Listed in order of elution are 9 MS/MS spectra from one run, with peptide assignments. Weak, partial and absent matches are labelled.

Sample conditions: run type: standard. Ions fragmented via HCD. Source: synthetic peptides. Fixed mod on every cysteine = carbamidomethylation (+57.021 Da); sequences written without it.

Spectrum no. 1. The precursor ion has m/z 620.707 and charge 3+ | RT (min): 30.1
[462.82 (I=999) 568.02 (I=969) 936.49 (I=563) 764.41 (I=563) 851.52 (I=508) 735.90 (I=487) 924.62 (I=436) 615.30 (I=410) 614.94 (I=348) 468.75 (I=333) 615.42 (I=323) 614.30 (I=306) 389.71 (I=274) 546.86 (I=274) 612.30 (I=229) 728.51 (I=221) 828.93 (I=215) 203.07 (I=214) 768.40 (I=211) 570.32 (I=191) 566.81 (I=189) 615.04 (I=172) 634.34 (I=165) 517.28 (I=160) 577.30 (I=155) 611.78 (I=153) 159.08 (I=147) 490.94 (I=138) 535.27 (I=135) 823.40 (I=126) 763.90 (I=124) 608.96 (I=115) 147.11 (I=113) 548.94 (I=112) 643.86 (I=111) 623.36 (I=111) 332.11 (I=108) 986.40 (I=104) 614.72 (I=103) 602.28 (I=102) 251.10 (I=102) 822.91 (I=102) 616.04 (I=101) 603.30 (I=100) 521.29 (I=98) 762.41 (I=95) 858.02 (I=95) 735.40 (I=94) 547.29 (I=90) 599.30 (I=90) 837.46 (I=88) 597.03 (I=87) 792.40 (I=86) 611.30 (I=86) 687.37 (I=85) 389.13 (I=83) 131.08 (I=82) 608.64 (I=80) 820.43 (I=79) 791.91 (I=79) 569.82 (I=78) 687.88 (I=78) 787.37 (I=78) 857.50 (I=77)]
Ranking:
#1 ASPSRPATPAPVLGKALVK [highly likely]
Modified residues: none
Calculated monoisotopic mass: 1859.0993 Da
Backbone bonds with an ion: 8 of 18
Stretches of unproven order: P3-T8, P9-A10, G14-V18
Interpreted peaks: 147.11: y1; 615.42: y6; 728.51: y7; 924.62: y9; 462.82: y9^2; 546.86: y11^2; 851.52: y17^2; 568.02: y17^3; 597.03: y18^3; 159.08: b2; 768.40: b8; 936.49: b10; 468.75: b10^2; 517.28: b11^2; 566.81: b12^2; 623.36: b13^2; 857.50: b18^2; 131.08: a2

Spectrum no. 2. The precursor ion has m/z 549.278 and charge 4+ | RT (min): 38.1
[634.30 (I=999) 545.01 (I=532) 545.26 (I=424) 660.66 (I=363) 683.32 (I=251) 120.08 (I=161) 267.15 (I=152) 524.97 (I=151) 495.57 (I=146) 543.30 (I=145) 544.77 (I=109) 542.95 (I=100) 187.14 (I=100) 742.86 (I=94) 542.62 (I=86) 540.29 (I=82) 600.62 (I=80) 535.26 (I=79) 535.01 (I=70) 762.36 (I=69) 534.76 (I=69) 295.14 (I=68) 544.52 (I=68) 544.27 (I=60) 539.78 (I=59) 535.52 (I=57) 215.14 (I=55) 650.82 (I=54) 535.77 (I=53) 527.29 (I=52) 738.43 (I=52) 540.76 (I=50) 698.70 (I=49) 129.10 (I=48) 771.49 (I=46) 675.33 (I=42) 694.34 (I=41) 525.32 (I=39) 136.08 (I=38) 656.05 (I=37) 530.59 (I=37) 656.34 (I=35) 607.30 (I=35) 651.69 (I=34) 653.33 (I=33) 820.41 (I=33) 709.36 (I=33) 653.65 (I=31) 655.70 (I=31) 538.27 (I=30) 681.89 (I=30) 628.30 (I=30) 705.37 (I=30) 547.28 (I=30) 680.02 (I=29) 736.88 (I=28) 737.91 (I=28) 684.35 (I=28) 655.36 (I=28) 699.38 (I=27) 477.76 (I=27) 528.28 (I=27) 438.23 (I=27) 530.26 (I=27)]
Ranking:
#1 TLYRSLCSCVFPLHSPTR [highly likely]
Modified residues: only the fixed ones
Calculated monoisotopic mass: 2193.0823 Da
Backbone bonds with an ion: 7 of 17
Stretches of unproven order: T1-L2, Y3-C7, L13-R18
Interpreted peaks: 477.76: y8^2; 527.29: y9^2; 607.30: y10^2; 650.82: y11^2; 660.66: y16^3; 215.14: b2; 694.34: b11^2; 742.86: b12^2; 187.14: a2; 544.77: prec-H2O^4; 120.08: immonium F; 136.08: immonium Y

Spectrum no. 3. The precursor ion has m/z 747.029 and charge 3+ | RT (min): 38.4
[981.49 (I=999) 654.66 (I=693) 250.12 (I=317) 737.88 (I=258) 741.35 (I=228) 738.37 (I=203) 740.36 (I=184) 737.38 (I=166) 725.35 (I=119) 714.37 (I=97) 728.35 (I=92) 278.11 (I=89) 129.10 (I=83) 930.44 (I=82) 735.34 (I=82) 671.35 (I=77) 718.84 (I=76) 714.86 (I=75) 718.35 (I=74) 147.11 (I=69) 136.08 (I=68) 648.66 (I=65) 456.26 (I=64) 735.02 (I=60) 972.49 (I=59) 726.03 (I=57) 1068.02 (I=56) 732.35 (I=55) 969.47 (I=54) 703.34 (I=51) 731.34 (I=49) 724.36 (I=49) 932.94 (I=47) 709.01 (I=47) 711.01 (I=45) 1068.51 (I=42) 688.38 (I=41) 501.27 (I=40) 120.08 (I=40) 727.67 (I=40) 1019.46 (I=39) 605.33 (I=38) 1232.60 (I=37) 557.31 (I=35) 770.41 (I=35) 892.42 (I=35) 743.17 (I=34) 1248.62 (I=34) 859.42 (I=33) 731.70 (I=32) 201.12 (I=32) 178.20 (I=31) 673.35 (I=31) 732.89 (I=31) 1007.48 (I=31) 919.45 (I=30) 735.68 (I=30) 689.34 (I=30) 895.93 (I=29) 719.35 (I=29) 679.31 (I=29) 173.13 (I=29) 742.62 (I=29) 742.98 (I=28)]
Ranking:
#1 NYPCTLRQYLCVNTPSPR [highly likely]
Modified residues: only the fixed ones
Calculated monoisotopic mass: 2238.0674 Da
Backbone bonds with an ion: 7 of 17
Stretches of unproven order: P3-L10, P15-R18
Interpreted peaks: 456.26: y4; 557.31: y5; 671.35: y6; 770.41: y7; 930.44: y8; 981.49: y16^2; 654.66: y16^3; 709.01: y17^3; 278.11: b2; 735.34: b11^2; 892.42: b14^2; 972.49: y16-H2O^2; 250.12: a2; 741.35: prec-NH3^3; 136.08: immonium Y

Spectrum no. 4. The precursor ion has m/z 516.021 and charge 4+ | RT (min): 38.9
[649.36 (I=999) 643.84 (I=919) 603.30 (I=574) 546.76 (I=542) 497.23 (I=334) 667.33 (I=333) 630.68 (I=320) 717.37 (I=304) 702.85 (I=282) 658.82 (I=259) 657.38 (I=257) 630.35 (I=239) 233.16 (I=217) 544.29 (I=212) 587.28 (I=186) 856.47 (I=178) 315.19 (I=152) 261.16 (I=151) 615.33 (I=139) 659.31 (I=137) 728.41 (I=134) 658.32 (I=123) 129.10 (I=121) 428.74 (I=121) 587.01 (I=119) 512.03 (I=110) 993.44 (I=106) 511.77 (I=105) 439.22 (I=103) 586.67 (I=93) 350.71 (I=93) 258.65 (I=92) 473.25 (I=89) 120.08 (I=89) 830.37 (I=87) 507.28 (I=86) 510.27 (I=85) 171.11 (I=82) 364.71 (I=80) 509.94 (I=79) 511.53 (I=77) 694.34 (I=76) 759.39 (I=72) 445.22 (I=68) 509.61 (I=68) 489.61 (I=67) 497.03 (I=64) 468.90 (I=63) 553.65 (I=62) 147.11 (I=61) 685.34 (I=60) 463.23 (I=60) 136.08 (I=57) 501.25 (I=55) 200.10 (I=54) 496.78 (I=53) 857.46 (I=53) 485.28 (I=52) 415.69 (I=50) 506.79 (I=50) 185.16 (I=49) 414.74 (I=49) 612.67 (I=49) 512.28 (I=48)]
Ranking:
#1 AKCLALAQIVYSECGLHK [almost certain]
Modified residues: only the fixed ones
Calculated monoisotopic mass: 2060.0547 Da
Backbone bonds with an ion: 9 of 17
Stretches of unproven order: A1-L4, S12-H17
Interpreted peaks: 147.11: y1; 415.69: y7^2; 993.44: y8; 497.23: y8^2; 546.76: y9^2; 603.30: y10^2; 667.33: y11^2; 445.22: y11^3; 702.85: y12^2; 468.90: y12^3; 759.39: y13^2; 473.25: b4; 544.29: b5; 657.38: b6; 728.41: b7; 364.71: b7^2; 856.47: b8; 428.74: b8^2; 485.28: b9^2; 129.10: y1-H2O; 658.32: y11-H2O^2; 658.82: y11-NH3^2; 694.34: y12-NH3^2; 511.77: prec-NH3^4; 171.11: internal GL; 200.10: internal AQ; 136.08: immonium Y

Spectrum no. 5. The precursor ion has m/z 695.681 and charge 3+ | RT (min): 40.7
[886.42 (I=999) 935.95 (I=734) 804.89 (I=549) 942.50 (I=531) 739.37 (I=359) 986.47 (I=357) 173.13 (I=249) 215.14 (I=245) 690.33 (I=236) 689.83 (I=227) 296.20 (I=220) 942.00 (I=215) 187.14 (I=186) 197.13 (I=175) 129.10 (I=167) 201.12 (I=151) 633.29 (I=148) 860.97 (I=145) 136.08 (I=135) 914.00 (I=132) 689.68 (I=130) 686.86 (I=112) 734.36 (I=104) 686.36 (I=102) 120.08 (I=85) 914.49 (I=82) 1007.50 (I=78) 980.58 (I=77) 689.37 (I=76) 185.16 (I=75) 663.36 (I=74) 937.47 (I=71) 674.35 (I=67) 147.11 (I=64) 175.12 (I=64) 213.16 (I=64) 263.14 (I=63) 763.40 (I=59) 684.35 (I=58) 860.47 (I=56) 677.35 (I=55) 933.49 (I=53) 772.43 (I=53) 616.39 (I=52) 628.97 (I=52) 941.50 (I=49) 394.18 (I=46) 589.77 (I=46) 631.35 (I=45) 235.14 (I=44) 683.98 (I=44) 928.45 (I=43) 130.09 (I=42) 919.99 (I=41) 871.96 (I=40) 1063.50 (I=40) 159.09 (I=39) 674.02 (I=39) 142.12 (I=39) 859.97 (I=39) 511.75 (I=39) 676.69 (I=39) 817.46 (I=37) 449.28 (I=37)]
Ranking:
#1 ITVYMVLNECKGASCIAR [almost certain]
Modified residues: only the fixed ones
Calculated monoisotopic mass: 2084.0217 Da
Backbone bonds with an ion: 10 of 17
Stretches of unproven order: N8-E9, C10-K11, G12-A17
Interpreted peaks: 175.12: y1; 734.36: y7; 511.75: y9^2; 633.29: y11^2; 689.83: y12^2; 739.37: y13^2; 804.89: y14^2; 886.42: y15^2; 935.95: y16^2; 986.47: y17^2; 215.14: b2; 197.13: b2-H2O; 296.20: b3-H2O; 689.37: b6-H2O; 187.14: a2; 689.68: prec-H2O^3; 173.13: internal TV-CO; 185.16: internal VL-CO; 201.12: internal TV; 213.16: internal VL; 235.14: internal VY-CO; 263.14: internal VY; 394.18: internal VYM; 136.08: immonium Y; 690.33: y12^2 M+1

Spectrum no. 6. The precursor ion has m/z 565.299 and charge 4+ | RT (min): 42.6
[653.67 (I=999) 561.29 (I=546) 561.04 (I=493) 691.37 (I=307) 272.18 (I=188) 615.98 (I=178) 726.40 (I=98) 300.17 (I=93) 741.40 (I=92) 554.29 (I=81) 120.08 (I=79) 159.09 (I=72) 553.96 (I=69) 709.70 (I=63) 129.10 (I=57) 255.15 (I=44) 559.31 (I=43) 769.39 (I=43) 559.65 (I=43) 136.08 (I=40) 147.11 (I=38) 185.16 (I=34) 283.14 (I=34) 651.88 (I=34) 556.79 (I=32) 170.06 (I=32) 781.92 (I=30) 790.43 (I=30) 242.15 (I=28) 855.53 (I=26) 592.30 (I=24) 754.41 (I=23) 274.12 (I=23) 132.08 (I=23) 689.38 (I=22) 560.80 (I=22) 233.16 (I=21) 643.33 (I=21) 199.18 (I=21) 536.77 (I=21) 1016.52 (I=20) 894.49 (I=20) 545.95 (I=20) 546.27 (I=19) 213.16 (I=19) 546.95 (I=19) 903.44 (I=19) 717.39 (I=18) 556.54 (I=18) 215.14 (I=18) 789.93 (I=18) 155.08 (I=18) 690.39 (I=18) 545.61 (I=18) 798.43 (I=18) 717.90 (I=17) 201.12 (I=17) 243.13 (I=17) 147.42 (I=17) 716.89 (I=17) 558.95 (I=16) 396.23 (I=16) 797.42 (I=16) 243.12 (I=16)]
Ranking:
#1 WLLADAGRHTQRPFWTFR [highly likely]
Modified residues: none
Calculated monoisotopic mass: 2257.1657 Da
Backbone bonds with an ion: 6 of 17
Stretches of unproven order: A6-T10, Q11-R18
Interpreted peaks: 553.96: y13^3; 592.30: y14^3; 615.98: y15^3; 653.67: y16^3; 691.37: y17^3; 300.17: b2; 561.29: b10^2; 272.18: a2; 560.80: prec-H2O^4; 561.04: prec-NH3^4; 120.08: immonium F; 159.09: immonium W; 554.29: y13^3 M+1

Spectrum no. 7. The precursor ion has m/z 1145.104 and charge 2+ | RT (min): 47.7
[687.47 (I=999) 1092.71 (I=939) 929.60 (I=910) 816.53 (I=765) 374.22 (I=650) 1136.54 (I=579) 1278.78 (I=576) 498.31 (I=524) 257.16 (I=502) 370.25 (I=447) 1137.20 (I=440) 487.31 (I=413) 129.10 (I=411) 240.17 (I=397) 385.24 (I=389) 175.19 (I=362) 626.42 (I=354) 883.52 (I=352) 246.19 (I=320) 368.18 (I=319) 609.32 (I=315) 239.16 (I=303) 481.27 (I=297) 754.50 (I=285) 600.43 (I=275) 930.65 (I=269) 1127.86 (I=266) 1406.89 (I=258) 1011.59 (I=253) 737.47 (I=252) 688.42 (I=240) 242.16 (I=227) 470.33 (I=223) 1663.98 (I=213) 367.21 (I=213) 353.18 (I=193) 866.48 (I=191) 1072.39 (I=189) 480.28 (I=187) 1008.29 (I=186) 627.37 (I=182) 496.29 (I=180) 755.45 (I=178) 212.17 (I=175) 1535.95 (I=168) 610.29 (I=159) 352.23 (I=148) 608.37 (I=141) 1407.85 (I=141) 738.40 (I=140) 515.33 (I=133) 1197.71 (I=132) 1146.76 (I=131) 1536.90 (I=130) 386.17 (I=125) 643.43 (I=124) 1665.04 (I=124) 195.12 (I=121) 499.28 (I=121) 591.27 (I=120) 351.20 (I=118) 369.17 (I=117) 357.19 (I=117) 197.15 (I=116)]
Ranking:
#1 KQQLQQEQWYLESLIQAR [about even]
Interpreted peaks: 374.22: y3; 487.31: y4; 257.16: b2; 498.31: b4; 357.19: y3-NH3; 367.21: b3-H2O; 480.28: b4-H2O; 609.32: b5-NH3

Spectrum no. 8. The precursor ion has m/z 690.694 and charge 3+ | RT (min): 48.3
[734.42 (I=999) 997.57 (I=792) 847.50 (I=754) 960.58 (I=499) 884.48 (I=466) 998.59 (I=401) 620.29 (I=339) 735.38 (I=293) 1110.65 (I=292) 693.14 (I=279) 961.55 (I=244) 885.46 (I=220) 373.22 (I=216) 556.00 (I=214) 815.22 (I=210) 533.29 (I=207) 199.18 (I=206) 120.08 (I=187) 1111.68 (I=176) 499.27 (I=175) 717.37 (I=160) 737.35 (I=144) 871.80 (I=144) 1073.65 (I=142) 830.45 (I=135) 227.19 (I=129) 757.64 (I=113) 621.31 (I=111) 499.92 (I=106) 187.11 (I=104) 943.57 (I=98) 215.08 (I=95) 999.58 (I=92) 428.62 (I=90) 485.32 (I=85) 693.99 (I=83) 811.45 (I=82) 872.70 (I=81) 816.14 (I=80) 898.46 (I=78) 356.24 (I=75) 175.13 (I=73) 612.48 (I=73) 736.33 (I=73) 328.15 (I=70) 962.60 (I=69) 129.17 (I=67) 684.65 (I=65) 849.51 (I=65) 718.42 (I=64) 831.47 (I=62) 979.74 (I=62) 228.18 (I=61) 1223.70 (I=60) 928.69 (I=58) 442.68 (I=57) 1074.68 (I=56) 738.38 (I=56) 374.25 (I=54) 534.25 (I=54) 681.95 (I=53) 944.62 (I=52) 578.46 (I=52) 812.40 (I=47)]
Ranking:
#1 VSGKSDYFLILLNSCPTR [about even]
Interpreted peaks: 373.22: y3; 620.29: y5; 187.11: b2; 737.35: b7

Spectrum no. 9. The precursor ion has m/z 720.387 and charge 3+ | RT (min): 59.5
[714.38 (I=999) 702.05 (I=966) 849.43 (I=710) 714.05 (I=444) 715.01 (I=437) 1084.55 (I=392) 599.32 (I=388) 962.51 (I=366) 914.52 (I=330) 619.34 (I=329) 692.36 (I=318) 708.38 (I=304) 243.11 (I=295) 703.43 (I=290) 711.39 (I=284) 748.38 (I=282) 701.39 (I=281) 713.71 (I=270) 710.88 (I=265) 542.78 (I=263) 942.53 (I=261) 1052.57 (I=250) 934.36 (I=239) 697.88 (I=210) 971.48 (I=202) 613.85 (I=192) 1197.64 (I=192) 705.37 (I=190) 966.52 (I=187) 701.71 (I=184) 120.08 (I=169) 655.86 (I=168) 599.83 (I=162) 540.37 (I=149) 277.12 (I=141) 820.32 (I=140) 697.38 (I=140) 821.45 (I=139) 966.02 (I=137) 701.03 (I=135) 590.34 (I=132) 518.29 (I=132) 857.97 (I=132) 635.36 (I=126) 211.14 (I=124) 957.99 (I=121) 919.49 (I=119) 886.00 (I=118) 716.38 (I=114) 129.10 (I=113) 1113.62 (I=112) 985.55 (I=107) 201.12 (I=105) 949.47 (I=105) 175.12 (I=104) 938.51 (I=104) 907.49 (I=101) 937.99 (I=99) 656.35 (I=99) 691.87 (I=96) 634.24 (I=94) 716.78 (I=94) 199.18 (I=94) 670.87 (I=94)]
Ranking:
#1 EDLEKNIEIILTETETLR [highly likely]
Modified residues: none
Calculated monoisotopic mass: 2158.1369 Da
Backbone bonds with an ion: 8 of 17
Stretches of unproven order: E1-E8, E15-L17
Interpreted peaks: 175.12: y1; 518.29: y4; 619.34: y5; 748.38: y6; 849.43: y7; 962.51: y8; 971.48: b8; 1084.55: b9; 542.78: b9^2; 1197.64: b10; 599.32: b10^2; 655.86: b11^2; 697.38: b12-H2O^2; 697.88: b12-NH3^2; 714.38: prec-H2O^3